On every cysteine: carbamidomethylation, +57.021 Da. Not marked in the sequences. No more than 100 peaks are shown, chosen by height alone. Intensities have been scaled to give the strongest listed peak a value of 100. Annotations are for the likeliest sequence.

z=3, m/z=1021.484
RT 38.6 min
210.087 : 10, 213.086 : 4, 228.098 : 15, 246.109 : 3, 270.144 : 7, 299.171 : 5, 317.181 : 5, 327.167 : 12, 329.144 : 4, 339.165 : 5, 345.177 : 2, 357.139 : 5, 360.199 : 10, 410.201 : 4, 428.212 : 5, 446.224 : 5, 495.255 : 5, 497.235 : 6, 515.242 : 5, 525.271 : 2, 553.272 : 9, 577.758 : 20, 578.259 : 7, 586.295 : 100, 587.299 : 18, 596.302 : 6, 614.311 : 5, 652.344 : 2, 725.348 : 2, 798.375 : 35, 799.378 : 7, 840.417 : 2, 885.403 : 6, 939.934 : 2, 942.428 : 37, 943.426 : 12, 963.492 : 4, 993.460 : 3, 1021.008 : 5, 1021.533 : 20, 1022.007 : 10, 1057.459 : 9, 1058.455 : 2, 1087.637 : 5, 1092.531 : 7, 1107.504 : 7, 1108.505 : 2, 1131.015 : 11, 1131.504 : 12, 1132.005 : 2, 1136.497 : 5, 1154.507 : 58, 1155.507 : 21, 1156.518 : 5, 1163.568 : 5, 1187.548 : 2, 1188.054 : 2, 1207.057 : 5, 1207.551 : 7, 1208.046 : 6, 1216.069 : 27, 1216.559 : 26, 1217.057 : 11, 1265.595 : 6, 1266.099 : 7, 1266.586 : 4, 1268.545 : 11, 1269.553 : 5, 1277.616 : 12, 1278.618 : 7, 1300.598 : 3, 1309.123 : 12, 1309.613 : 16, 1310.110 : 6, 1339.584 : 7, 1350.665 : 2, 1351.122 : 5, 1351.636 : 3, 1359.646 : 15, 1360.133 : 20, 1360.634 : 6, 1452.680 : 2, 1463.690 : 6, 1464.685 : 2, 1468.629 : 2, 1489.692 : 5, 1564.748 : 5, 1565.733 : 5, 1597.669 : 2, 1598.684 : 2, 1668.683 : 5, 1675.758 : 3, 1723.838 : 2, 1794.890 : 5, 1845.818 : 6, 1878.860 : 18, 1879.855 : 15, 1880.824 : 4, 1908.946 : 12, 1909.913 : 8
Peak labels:
y5 586.30
y11 1154.51
y9 942.43
y7 798.38
y24(2+) 1216.07
y11 isotope 1155.51
y11(2+) 577.76
y18 1878.86
y5 isotope 587.30
y26(2+) isotope 1309.61
y27(2+) 1359.65
b3-H2O 228.10
y18 isotope 1879.86
y9 isotope 943.43
b20 1908.95
b4-H2O 327.17
y26(2+) 1309.12
y12 1268.55
y22(2+) 1131.02
y3 360.20
y10 1057.46
y25(2+) isotope 1266.10
y11(2+) isotope 578.26
y7 isotope 799.38
y24-H2O(2+) isotope 1207.55
y13 1339.58
y8 885.40
y26(2+) 2nd isotope 1310.11
y25(2+) 1265.60
y24-H2O(2+) 2nd isotope 1208.05
a4 317.18
internal PDGS 357.14
b7-H2O 614.31
y12 isotope 1269.55
b5 446.22
y27-NH3(2+) 1351.12
y24-H2O(2+) 1207.06
b5-H2O 428.21
y16 1668.68
y11-H2O 1136.50
b6-H2O 515.24
b19 1794.89
y11 2nd isotope 1156.52
internal PD 213.09
b3 246.11
y14 1468.63
b4 345.18
y23(2+) 1187.55
y10 isotope 1058.46
y23(2+) isotope 1188.05
b18 1723.84
y15 1597.67
y18(2+) 939.93
y29(2+) 1452.68
y15 isotope 1598.68
Match: ASSVTSVGLGSTHPLAEEANPDGSPDPEGQR, probability 0.99
Share of listed intensity explained: 69% | Bonds covered: 21 of 30 | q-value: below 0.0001 | Protein: OmpA-like domain-containing protein (FRAAL4134, Q0RI95) | Residues: 209-239 | Protein's organism: Frankia alni

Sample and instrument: Sample source (organism): Frankia alni ACN14a. The sample: strain: ACN14a. Enzymatic digestion was performed using trypsin. MS/MS acquired on Q Exactive.